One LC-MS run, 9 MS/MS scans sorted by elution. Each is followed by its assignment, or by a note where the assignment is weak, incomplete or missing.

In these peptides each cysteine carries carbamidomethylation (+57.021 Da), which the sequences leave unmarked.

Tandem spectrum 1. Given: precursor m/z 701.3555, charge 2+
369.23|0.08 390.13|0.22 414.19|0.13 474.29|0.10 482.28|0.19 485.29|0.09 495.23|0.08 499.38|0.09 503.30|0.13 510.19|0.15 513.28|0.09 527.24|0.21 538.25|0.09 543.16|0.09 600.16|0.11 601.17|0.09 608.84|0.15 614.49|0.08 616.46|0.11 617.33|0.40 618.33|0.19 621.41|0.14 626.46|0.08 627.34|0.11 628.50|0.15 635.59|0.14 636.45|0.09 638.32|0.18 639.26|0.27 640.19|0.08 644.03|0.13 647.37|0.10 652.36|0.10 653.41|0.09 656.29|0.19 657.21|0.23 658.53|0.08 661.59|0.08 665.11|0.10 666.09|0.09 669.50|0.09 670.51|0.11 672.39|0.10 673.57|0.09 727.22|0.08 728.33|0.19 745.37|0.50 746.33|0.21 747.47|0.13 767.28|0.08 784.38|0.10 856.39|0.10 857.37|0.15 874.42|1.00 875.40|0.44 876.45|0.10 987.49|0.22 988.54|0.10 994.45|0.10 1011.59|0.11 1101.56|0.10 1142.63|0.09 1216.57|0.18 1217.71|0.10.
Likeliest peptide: IADNLEQNLNEK picked at isotope +1
Assignment confidence: 0.99
Intensity explained: 62% | Measured neutral mass: 1400.696 Da (M+1 peak)
Interpreted peaks: y3 +NEK = 390.13 | y4 +L = 503.30 | y5 +N = 617.33 | y6 +Q = 745.37 | y7 +E = 874.42 | y8 +L = 987.49 | y9 +N = 1101.56 | y10 +D = 1216.57 | y10++ = 608.84 | b4 = 414.19 | b5 +L = 527.24 | b6 +E = 656.29 | b7 +Q = 784.38 | b9 +NL = 1011.59 | y6-NH3 = 728.33 | y7-H2O = 856.39 | y7-NH3 = 857.37 | b5-NH3 = 510.19 | b6-H2O = 638.32 | b6-NH3 = 639.26 | b7-NH3 = 767.28 | b9-NH3 = 994.45 | y4-H2O or y8-H2O++ = 485.29 | y5 isotope = 618.33 | b6-NH3 isotope = 640.19 | y6 isotope = 746.33 | y7 isotope = 875.40 | y8 isotope = 988.54 | y10 isotope = 1217.71

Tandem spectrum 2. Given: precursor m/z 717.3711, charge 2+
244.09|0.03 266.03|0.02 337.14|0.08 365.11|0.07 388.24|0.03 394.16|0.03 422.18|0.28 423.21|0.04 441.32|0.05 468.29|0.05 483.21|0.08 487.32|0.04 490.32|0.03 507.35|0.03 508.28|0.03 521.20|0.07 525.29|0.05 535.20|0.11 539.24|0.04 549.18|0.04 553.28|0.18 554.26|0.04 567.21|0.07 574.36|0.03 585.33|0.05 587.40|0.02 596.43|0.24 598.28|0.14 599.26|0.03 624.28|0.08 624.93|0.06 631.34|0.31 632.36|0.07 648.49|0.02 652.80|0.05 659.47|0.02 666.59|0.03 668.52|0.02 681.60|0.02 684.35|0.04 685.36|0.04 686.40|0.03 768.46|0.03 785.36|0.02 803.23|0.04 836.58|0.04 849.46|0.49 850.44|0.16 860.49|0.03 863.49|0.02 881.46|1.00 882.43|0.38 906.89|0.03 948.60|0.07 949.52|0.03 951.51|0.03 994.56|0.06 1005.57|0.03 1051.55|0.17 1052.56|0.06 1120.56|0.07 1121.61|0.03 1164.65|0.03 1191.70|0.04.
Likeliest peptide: EIAN[+0.9840]GVFAGSVNVR
Assignment confidence: 0.98
Intensity explained: 34% | Measured neutral mass: 1432.728 Da
Interpreted peaks: y3 +NVR = 388.24 | y4 +V = 487.32 | y5 +S = 574.36 | y6 +G = 631.34 | y8 +FA = 849.46 | y9 +V = 948.60 | y10 +G = 1005.57 | y11 +N[+0.9840] = 1120.56 | y12 +A = 1191.70 | y12++ = 596.43 | b6 = 585.33 | b9 +FAG = 860.49 | y7-H2O = 684.35 | y7-NH3 = 685.36 | b5-H2O = 468.29 | b6-H2O = 567.21 | b8-H2O = 785.36 | y6 isotope = 632.36 | y8 isotope = 850.44 | y9 isotope = 949.52 | y11 isotope = 1121.61

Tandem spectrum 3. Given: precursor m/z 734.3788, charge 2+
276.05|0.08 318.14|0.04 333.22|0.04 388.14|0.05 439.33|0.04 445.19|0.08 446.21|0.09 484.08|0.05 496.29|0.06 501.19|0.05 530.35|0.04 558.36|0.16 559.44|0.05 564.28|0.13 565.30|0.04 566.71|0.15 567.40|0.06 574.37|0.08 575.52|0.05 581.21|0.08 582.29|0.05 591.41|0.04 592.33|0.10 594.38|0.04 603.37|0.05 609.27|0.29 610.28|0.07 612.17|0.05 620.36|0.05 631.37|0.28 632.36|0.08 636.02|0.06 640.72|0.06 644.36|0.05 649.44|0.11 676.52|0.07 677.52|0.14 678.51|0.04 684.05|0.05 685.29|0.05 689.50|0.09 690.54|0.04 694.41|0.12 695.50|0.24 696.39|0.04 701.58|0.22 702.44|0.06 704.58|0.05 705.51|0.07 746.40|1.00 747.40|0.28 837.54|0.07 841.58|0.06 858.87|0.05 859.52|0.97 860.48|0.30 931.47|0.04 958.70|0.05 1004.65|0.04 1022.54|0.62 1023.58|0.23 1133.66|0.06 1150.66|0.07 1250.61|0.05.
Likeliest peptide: LGFQYIN[+0.9840]GNEIAK
Assignment confidence: 0.98
Intensity explained: 63% | Measured neutral mass: 1466.743 Da
Interpreted peaks: y5 = 574.37 | y6 +G = 631.37 | y7 +N[+0.9840] = 746.40 | y8 +I = 859.52 | y9 +Y = 1022.54 | y10 +Q = 1150.66 | y11++ +F = 649.44 | b3 +LGF = 318.14 | b4 +Q = 446.21 | b5 +Y = 609.27 | b7 +IN[+0.9840] = 837.54 | b11 = 1250.61 | y10-NH3 = 1133.66 | b5-H2O = 591.41 | b5-NH3 = 592.33 | a5 = 581.21 | a6 = 694.41 | b5 isotope = 610.28 | y6 isotope = 632.36 | y7 isotope = 747.40 | y8 isotope = 860.48 | y9 isotope = 1023.58

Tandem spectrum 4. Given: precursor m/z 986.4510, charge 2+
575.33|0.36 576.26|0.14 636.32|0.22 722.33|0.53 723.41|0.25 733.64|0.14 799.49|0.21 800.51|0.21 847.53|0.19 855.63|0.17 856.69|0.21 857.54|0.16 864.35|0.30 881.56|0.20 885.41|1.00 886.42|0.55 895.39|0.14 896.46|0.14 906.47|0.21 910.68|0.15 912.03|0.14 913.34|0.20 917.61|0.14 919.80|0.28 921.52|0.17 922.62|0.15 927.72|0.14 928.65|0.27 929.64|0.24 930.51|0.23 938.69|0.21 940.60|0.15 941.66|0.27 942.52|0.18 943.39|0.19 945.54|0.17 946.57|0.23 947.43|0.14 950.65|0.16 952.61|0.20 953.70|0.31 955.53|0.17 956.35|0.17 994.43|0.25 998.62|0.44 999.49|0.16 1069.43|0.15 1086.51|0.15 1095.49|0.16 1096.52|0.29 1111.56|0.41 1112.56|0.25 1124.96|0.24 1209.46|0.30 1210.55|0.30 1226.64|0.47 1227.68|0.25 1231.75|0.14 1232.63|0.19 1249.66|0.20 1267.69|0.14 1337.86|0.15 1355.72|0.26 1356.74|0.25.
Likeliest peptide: DEENQEDILYFYQHK picked at isotope +1
Assignment confidence: 0.99
Intensity explained: 42% | Measured neutral mass: 1970.887 Da (M+1 peak)
Interpreted peaks: y4 = 575.33 | y5 +F = 722.33 | y6 +Y = 885.41 | y7 +L = 998.62 | y8 +I = 1111.56 | y9 +D = 1226.64 | y10 +E = 1355.72 | y12++ +NQ = 799.49 | y14++ +EE = 928.65 | b9 = 1086.51 | b10 +Y = 1249.66 | b9-NH3 = 1069.43 | y4 isotope = 576.26 | y5 isotope = 723.41 | y6 isotope = 886.42 | y7 isotope = 999.49 | y8 isotope = 1112.56 | y9 isotope = 1227.68 | y10 isotope = 1356.74

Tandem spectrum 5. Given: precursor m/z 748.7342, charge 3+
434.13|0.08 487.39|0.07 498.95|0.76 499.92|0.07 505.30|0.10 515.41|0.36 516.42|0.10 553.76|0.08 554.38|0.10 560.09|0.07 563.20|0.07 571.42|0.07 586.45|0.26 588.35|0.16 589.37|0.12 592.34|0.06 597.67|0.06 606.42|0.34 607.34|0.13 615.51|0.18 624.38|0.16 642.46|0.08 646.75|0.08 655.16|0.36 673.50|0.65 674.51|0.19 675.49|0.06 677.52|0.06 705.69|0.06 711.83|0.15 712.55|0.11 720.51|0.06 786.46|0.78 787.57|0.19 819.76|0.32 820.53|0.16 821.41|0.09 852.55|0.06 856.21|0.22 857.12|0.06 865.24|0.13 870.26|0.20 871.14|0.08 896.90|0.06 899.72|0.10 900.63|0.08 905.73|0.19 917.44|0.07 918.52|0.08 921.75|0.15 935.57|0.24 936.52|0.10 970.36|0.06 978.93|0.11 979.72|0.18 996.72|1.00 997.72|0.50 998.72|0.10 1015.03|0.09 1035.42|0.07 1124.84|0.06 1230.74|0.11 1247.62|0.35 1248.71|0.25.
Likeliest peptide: NTAFATTNNPSQPILSAINLR picked at isotope +1
Assignment confidence: 0.98
Intensity explained: 69% | Measured neutral mass: 2243.181 Da (M+1 peak)
Interpreted peaks: y4 = 515.41 | y5 +A = 586.45 | y6 +S = 673.50 | y8 +IL = 899.72 | y9 +P = 996.72 | y9++ = 498.95 | y10 +Q = 1124.84 | y10++ = 563.20 | y12++ +PS = 655.16 | y15++ +TNN = 819.76 | y16++ +T = 870.26 | y17++ +A = 905.73 | y19++ +AF = 1015.03 | b5 = 505.30 | b9 = 935.57 | b12 +PSQ = 1247.62 | b12++ = 624.38 | b17++ = 865.24 | b18++ +I = 921.75 | b5-H2O = 487.39 | b6-H2O = 588.35 | b9-H2O = 917.44 | b9-NH3 = 918.52 | b12-H2O++ = 615.51 | b14-H2O++ = 720.51 | b17-H2O++ = 856.21 | y11++ or b6 = 606.42 | b19++ or y18++ = 978.93 | y4 isotope = 516.42 | y6 isotope = 674.51 | b9 isotope = 936.52 | y9 isotope = 997.72 | b12 isotope = 1248.71

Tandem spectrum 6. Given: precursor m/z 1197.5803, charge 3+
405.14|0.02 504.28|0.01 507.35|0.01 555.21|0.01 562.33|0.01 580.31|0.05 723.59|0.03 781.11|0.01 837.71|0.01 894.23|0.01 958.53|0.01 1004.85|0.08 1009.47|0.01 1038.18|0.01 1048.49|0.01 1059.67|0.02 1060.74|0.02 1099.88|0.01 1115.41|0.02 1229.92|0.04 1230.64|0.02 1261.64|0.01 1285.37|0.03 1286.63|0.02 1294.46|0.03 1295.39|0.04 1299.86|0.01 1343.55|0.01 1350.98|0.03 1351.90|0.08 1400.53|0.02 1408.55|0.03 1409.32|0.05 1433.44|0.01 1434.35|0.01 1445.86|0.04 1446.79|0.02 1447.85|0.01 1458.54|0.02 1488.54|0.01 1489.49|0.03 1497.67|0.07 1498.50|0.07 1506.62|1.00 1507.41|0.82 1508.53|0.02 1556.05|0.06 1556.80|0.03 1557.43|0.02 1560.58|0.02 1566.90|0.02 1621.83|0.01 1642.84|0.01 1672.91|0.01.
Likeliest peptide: FSDMVPVDLENNVLETNLN[+0.9840]PSSDTPTHSLIYK
Assignment confidence: 0.65
Other possibilities: FSDMVPVDLENNVLETN[+0.9840]LNPSSDTPTHSLIYK (0.15)
These differ only in where the modification sits.
Measured neutral mass: 3589.719 Da
Interpreted peaks for the leading candidate: y13 = 1445.86 | y13++ = 723.59 | y22++ = 1229.92 | y23++ +E = 1294.46 | y24++ +L = 1350.98 | y25++ +D = 1408.55 | y27++ +PV = 1506.62 | y28++ +V = 1556.05 | b5 = 580.31 | y23-H2O++ = 1285.37 | b11-NH3 = 1230.64 | b14-NH3 = 1556.80 | y13 isotope = 1446.79

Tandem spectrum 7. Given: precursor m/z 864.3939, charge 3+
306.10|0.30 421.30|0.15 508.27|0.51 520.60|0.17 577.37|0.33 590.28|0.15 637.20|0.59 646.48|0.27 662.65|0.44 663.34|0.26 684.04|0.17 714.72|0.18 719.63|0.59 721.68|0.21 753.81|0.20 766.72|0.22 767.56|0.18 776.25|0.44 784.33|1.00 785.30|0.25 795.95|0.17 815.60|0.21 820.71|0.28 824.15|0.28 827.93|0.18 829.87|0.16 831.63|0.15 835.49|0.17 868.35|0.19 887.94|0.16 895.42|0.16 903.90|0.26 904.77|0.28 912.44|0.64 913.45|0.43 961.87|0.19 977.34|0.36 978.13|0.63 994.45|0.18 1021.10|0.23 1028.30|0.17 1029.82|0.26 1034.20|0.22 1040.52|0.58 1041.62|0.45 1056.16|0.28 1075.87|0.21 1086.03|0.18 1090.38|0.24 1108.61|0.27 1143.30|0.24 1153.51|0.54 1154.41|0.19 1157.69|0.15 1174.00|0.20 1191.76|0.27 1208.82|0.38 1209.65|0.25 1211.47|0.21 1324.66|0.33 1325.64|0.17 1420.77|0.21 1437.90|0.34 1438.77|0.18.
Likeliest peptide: NSYGQGNNNFDLILQQFESDMR picked at isotope +1
Assignment confidence: 0.98
Intensity explained: 57% | Measured neutral mass: 2590.160 Da (M+1 peak)
Interpreted peaks: y2 +MR = 306.10 | y3 +D = 421.30 | y4 +S = 508.27 | y5 +E = 637.20 | y6 +F = 784.33 | y7 +Q = 912.44 | y8 +Q = 1040.52 | y9 +L = 1153.51 | y9++ = 577.37 | y17++ = 1021.10 | b8 = 835.49 | b11 +NFD = 1211.47 | b12 +L = 1324.66 | b12++ = 662.65 | b13 +I = 1437.90 | b13++ = 719.63 | b14++ +L = 776.25 | b16++ +QQ = 903.90 | b17++ +F = 977.34 | b20++ +ESD = 1143.30 | b21++ +M = 1208.82 | b6-NH3 = 590.28 | y6 isotope = 785.30 | y7 isotope = 913.45 | y8 isotope = 1041.62 | y9 isotope = 1154.41 | b12 isotope = 1325.64 | b13 isotope = 1438.77

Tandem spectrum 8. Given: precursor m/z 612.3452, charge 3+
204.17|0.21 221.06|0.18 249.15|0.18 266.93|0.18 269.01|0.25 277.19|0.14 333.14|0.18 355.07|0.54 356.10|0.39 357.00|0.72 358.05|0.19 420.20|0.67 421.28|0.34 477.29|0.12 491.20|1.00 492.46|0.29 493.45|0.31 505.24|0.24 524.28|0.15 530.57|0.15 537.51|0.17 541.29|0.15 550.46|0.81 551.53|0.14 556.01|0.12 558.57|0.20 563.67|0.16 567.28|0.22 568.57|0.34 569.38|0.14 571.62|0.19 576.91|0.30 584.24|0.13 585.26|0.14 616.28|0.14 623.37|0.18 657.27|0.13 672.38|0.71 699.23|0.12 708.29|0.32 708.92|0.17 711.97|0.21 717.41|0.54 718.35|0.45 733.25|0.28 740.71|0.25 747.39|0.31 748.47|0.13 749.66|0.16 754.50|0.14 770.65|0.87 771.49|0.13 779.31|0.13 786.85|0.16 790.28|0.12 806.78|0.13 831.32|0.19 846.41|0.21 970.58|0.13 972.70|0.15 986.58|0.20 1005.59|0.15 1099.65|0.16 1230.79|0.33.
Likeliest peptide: YIDIIEVGTILLASEGK picked at isotope +1
Assignment confidence: 0.99
Intensity explained: 38% | Measured neutral mass: 1834.014 Da (M+1 peak)
Interpreted peaks: y2 +GK = 204.17 | y3 +E = 333.14 | y4 +S = 420.20 | y5 +A = 491.20 | y7 +LL = 717.41 | y15++ = 779.31 | b2 +YI = 277.19 | b4 +DI = 505.24 | b6 +IE = 747.39 | b7 +V = 846.41 | b11 = 1230.79 | b12++ +L = 672.38 | b13++ +A = 708.29 | y10-H2O = 970.58 | b10-H2O++ = 550.46 | a2 = 249.15 | a4 = 477.29 | b6 isotope = 748.47

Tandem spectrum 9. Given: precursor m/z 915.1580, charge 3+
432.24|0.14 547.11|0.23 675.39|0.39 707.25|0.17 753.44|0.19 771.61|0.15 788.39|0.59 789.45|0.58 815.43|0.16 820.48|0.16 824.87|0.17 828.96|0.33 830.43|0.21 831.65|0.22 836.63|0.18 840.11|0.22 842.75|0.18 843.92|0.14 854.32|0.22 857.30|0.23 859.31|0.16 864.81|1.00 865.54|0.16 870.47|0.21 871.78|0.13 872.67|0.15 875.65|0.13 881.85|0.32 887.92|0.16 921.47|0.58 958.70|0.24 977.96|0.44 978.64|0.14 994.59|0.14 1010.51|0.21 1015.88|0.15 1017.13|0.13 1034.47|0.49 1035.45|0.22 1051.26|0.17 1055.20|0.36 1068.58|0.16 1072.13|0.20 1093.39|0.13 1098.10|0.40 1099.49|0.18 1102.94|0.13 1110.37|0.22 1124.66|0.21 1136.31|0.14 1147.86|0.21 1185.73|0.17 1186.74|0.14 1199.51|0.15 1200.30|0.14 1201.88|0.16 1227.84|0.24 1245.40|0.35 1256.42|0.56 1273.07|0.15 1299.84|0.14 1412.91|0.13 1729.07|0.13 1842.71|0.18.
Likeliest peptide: IGELLLANDFVNLEDALLIQDEAGR picked at isotope +2
Assignment confidence: 0.45
Other possibilities: IGELLLANDFVN[+0.9840]LEDALLIQDEAGR picked at isotope +1 (0.40)
The extra dalton could be deamidation or an isotope peak.
Measured neutral mass: 2742.452 Da (M+2 peak)
Interpreted peaks for the leading candidate: y4 = 432.24 | y5 +D = 547.11 | y6 +Q = 675.39 | y7 +I = 788.39 | b11 = 1185.73 | b12 +N = 1299.84 | b13 +L = 1412.91 | b13++ = 707.25 | b14++ +E = 771.61 | b16++ +DA = 864.81 | b18++ +LL = 977.96 | b19++ +I = 1034.47 | b20++ +Q = 1098.10 | b17++ or b9-H2O = 921.47 | b10-H2O or y10-NH3 = 1068.58 | b11 isotope = 1186.74

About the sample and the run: Species in the dataset: Mesomycoplasma hyopneumoniae 232 and Mycoplasma feriruminatoris. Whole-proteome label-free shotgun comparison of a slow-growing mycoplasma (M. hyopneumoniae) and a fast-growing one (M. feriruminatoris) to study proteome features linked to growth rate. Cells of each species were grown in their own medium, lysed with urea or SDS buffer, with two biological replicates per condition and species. Sample conditions: strain: 232; material: cells; medium: Hayflick medium without glucose with 0.5% sodium pyruvate; time: 48 h growth. The digest was prepared with trypsin. Spectra were recorded on LTQ Orbitrap Velos using CID fragmentation. Fragment masses are of low resolution, good to about 0.5 m/z.